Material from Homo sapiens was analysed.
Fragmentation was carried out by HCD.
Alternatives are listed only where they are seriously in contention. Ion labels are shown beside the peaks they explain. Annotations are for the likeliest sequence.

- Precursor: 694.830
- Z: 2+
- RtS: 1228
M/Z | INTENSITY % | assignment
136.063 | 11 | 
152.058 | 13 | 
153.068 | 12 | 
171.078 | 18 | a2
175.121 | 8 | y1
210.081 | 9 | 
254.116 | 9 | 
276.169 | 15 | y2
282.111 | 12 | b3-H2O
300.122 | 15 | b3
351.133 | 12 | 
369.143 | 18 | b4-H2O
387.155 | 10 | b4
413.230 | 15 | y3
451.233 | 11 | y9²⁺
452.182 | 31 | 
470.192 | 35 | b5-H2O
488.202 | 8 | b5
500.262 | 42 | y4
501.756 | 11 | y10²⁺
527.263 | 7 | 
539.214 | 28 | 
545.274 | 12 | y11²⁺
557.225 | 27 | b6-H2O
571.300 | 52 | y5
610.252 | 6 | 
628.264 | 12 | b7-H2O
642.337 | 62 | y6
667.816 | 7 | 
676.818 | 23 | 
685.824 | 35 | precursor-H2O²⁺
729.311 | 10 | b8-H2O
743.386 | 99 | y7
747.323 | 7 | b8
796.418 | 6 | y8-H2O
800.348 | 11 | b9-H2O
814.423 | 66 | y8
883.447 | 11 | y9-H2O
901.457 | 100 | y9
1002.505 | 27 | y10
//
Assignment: [Gln->pyro-Glu]-QSTSTSATAASHTR
Match probability: 0.99
Other contenders: nothing close
Chemical formula: C54H89N19O24
Calculated mass: 1387.6328 Da
Bonds covered: 11 of 13
Source protein: Melanoma-associated antigen B10 (MAGEB10, Q96LZ2)
Location: 68-81
Species: Homo sapiens
Precursor neutral mass: 1387.645 Da